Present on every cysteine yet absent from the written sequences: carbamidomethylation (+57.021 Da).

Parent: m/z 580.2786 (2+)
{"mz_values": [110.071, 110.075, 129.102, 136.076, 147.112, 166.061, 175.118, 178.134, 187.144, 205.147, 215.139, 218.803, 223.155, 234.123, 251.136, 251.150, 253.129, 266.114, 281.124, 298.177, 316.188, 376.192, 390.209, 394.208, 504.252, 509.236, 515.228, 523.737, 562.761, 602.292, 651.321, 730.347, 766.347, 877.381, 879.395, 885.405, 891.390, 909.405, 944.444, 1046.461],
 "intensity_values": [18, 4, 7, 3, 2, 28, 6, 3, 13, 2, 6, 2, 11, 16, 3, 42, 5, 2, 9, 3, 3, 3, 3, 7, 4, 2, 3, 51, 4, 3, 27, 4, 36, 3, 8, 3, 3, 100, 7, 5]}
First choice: IHE(+14.02)DFQSNR (confidence 0.90)
PTMs: methylation on E3; Elemental formula: C49H74N16O17; Calculated monoisotopic mass: 1158.5418 Da; Intensity explained: 72%; Backbone bonds with an ion: 7 of 8; Taxon: Flavobacterium johnsoniae; Measured neutral mass: 1158.543 Da; Order taken from the database: S7-N8
Annotated peaks: [(110.071, "Imm-H"), (175.118, "y1"), (223.155, "a2"), (251.150, "b2"), (253.129, "int HE(+14.02)-CO"), (281.124, "int HE(+14.02)"), (376.192, "y3"), (394.208, "b3"), (504.252, "y4"), (509.236, "b4"), (515.228, "y8-NH3^2"), (523.737, "y8^2"), (651.321, "y5"), (766.347, "y6"), (891.390, "y7-H2O"), (909.405, "y7"), (1046.461, "y8")]

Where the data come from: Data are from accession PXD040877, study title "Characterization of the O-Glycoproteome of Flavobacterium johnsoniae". Species: Flavobacterium johnsoniae UW101. Sample conditions: strain: UW101; extract: SDS-PAGE gel bands, trypsin digest. The protein sample was treated with trypsin for digestion. Which instrument? Orbitrap Fusion Lumos.